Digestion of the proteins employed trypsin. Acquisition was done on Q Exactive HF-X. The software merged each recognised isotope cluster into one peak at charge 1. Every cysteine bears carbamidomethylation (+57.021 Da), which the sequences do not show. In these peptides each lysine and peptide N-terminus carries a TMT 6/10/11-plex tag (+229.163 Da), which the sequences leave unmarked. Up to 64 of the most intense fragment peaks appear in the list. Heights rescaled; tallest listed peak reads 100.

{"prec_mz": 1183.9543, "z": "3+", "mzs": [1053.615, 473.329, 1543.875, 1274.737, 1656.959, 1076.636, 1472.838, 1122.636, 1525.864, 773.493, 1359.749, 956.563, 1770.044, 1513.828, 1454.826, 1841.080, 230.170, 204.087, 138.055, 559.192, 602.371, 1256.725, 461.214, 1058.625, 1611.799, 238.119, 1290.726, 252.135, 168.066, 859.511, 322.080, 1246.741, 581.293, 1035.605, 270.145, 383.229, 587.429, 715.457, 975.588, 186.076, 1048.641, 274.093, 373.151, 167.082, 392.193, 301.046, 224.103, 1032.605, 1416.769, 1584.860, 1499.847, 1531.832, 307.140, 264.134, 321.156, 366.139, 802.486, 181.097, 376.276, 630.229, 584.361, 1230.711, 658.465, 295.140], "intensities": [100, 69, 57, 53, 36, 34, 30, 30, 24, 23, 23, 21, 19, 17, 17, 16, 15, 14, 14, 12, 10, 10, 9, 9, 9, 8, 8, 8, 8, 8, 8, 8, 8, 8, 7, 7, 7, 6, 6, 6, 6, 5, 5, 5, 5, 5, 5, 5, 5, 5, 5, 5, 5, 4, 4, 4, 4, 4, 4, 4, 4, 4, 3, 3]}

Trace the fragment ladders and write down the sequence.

The precursor's neutral mass is 3548.841 Da, given m/z 1183.9543 and charge 3+.

Here is the y series, read from the C-terminus and starting from water plus a proton (19.018):
y1 376.276: +357.258 = K(+229.16)
y2 473.329: +97.053 = P
y3 602.371: +129.042 = E
y4 715.457: +113.086 = L/I
y5 802.486: +87.029 = S
y6 859.511: +57.025 = G
y7 956.563: +97.052 = P
y8 1053.615: +97.052 = P
The last y ion falls 2496.23 short of MH+, which corresponds to a gap of unknown composition

In the b series, reading runs from the N-terminus and begins at a proton (1.007):
b1 587.429: +586.422 = K(+229.16) with the terminal +229.16
b2 658.465: +71.036 = A
b3 773.493: +115.028 = D
b5 975.588: +202.095 = a gap (could be A + M, or T + T, in either order)
b6 1076.636: +101.048 = T
b8 1274.737: +198.101 = a gap (could be P + T, in either order)
b10 1472.838: +198.101 = a gap (could be P + T, in either order)
b11 1543.875: +71.037 = A
b12 1656.959: +113.084 = L/I
b13 1770.044: +113.085 = L/I
b14 1841.080: +71.036 = A

Joining the ladders at b 1841.080 and y 1053.615: 656.16 = a gap of unknown composition

So far the sequence reads KAD(202.095 Da)T(198.101 Da)(198.101 Da)ALLA(656.16 Da)PPGSLEPK, with masses in place of the unread parts. L is written for L/I.

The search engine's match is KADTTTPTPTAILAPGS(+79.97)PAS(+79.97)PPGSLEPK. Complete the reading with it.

- TT: calculated 202.095, observed 202.095
- PT: calculated 198.100, observed 198.101
- PT: calculated 198.100, observed 198.101
- PGS(+79.97)PAS(+79.97): calculated 656.161, observed 656.16
Total: 3548.839 Da calculated, 3548.841 Da from the precursor.

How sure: firm, 99%
Peak annotations: 230.170 [cleaved tag]; 252.135 [internal-PPG]; 270.145 [internal-PTA]; 322.080 [internal-PGS(+79.97)]; 376.276 [y1+]; 383.229 [internal-PTAI]; 473.329 [y2+]; 581.293 [internal-PPGSLE]; 584.361 [y3-H2O+]; 587.429 [b1+]; 602.371 [y3+]; 658.465 [b2+]; 715.457 [y4+]; 773.493 [b3+]; 802.486 [y5+]; 859.511 [y6+]; 956.563 [y7+]; 975.588 [b5+]; 1035.605 [y8-H2O+]; 1048.641 [a6+]; 1053.615 [y8+]; 1058.625 [b6-H2O+]; 1076.636 [b6+]; 1122.636 [y9-H3PO4+]; 1246.741 [a8+]; 1256.725 [b8-H2O+]; 1274.737 [b8+]; 1290.726 [y11-H3PO4+]; 1454.826 [b10-H2O+]; 1472.838 [b10+]; 1525.864 [b11-H2O+]; 1543.875 [b11+]; 1611.799 [y14-H3PO4+]; 1656.959 [b12+]; 1770.044 [b13+]; 1841.080 [b14+]